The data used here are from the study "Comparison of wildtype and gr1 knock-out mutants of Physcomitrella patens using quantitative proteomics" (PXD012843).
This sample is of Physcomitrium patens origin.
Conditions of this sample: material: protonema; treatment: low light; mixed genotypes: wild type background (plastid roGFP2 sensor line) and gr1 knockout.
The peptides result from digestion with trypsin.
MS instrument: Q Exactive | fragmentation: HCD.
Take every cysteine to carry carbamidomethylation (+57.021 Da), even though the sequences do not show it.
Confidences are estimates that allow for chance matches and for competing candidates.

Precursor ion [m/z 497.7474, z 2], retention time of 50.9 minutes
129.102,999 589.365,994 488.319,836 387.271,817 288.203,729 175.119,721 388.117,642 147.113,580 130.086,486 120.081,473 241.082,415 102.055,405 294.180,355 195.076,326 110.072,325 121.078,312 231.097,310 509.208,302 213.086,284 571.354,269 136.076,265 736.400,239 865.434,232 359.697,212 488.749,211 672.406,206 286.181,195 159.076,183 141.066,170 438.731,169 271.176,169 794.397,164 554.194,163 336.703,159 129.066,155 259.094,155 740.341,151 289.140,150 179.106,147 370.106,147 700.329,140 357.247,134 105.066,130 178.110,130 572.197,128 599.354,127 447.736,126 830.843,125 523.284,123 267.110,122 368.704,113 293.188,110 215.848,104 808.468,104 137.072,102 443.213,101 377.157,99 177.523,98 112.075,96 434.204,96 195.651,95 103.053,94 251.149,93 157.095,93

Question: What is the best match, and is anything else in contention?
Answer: EEM[+15.9949]TTVLR, confident

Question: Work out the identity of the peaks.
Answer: 102.055 (a1), 175.119 (y1), 231.097 (a2), 241.082 (b2-H2O), 259.094 (b2), 271.176 (y2-NH3), 286.181 (y5-H2O++), 288.203 (y2), 336.703 (y6-CH4SO++), 359.697 (y6-H2O++), 368.704 (y6++), 387.271 (y3), 388.117 (b3-H2O), 488.319 (y4), 571.354 (y5-H2O), 589.365 (y5), 672.406 (y6-CH4SO), 736.400 (y6), 865.434 (y7)

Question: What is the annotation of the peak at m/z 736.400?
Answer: m/z: 736.400 | Ion: y6 | Description: the last 6 residues (MTTVLR), charge 1+